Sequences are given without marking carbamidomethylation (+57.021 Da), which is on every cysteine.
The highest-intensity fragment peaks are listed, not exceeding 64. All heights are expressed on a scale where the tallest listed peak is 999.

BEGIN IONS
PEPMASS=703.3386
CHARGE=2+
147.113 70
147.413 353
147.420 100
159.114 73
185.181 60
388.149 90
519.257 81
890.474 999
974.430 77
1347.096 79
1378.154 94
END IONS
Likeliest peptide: ASDNQPNAFNVTK
Assignment confidence: probable
Modifications: none; Formula: C59H92N18O22; Calculated mass: 1404.6634 Da; Matched intensity: 56%; Bond coverage: 3 of 12; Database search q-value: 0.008; Organism: Trichoplusia ni; Residues the ladder does not order: A1-N4, P6-T12
Explained peaks: 890.474 [y8], 388.149 [b4], 147.113 [y1]

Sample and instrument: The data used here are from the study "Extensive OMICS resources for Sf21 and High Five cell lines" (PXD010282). Species listed for the study: Spodoptera frugiperda and Trichoplusia ni. Sample details: strain: High Five; material: cells; extract: tryptic peptides, high pH reversed-phase prefractionated; method: MaxQuant Andromeda peak list, HCD FTMS. The peptides come from proteins digested with trypsin. Fragment m/z values are singly charged equivalents where a charge could be assigned, and as recorded otherwise.